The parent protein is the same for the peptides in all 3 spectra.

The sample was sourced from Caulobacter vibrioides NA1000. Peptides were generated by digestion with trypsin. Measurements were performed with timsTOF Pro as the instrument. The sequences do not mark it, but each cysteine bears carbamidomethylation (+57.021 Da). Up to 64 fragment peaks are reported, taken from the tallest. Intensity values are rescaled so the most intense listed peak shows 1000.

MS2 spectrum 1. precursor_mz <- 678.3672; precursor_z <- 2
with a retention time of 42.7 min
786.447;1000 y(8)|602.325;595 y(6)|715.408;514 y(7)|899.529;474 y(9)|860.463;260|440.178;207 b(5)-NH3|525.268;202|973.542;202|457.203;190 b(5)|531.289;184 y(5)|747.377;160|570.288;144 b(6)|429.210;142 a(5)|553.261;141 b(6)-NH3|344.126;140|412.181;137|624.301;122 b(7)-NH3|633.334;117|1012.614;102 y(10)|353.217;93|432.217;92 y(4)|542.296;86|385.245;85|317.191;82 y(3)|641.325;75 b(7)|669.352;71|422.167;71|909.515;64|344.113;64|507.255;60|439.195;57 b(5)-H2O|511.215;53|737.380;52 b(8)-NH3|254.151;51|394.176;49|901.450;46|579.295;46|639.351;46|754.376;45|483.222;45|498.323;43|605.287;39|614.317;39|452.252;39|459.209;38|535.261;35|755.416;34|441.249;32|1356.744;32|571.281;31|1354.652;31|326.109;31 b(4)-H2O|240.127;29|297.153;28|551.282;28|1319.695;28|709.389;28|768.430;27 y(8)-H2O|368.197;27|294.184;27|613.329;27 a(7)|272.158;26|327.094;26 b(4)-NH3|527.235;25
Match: GDGNLLALAVDAAR
Conf.: 99%
Likely also present: GASGALFDPTFFK, 2+, precursor 679.34. Ions: y(3) 441.249, y(4) 542.296, y(5) 639.351, y(6) 754.376, y(7) 901.450

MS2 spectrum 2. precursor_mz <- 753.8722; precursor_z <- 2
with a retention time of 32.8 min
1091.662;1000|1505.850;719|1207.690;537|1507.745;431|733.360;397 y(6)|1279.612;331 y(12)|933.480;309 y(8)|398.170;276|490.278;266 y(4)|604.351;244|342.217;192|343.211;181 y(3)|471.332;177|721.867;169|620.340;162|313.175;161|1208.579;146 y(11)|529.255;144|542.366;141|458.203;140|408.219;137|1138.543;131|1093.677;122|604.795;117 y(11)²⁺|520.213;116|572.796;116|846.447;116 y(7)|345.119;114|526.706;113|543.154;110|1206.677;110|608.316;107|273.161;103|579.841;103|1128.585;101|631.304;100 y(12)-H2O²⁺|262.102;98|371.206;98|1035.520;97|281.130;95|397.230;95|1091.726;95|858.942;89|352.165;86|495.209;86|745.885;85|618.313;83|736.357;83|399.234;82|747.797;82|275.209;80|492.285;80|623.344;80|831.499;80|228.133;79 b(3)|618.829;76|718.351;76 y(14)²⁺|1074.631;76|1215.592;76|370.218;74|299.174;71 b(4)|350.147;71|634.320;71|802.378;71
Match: AGVAAGM(+15.99)SIDQFAPR
Conf.: 99%
Likely also present: WIDPQNPIAPVKK, 2+, precursor 753.43. Ions: y(2) 275.209, y(4) 471.332, y(5) 542.366, b(9) 1035.520, y(10) 1091.662

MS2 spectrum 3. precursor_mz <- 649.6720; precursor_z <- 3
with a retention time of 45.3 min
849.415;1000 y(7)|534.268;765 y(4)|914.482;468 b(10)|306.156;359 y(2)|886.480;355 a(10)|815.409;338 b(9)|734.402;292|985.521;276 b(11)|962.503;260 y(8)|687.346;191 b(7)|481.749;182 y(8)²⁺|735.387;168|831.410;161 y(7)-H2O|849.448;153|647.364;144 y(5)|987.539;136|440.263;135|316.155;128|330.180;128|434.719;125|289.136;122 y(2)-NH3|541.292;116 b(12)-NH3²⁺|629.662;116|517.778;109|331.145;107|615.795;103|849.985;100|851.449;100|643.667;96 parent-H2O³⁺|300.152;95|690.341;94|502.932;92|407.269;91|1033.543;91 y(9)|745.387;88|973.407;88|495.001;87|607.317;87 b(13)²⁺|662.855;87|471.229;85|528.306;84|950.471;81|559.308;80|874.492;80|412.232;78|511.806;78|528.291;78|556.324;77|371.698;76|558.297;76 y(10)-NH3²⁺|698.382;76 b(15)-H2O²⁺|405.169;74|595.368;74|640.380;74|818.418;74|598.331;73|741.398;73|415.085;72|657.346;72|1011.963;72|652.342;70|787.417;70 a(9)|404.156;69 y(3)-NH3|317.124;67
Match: VKGDVGMAGVAIDSILDMR
Conf.: 99%

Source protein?
Methylmalonyl-CoA mutase (CCNA_02459, A0A0H3C9U4).

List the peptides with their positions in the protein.
VKGDVGMAGVAIDSILDMR (120-138), AGVAAGMSIDQFAPR (257-271), GDGNLLALAVDAAR (510-523).

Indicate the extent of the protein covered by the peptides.
In residues: 48 of 714, or 7%.